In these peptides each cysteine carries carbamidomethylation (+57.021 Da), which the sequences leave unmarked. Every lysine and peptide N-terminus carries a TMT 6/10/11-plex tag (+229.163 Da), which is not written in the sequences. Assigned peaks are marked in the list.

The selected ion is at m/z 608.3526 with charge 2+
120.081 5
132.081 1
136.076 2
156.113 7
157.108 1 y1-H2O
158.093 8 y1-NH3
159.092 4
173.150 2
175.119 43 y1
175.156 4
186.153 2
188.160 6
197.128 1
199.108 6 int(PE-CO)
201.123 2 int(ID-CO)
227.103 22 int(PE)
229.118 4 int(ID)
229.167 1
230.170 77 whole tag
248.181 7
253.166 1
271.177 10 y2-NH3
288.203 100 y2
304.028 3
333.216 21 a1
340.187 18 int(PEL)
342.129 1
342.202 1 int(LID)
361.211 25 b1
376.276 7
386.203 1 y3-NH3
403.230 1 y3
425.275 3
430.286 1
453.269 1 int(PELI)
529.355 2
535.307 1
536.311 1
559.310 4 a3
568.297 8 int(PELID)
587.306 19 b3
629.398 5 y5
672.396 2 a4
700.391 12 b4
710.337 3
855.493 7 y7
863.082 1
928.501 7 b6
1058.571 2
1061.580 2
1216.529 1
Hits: {"MPELIDIR": "99%"}
Calculated mass: 1214.6896 Da
Order taken from the database: P2-E3

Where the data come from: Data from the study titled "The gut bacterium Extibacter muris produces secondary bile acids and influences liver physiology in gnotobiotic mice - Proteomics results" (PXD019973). The sample originates from Mus musculus. The sample: material: liver. Proteolytic enzyme: trypsin. Instrument: Q Exactive HF.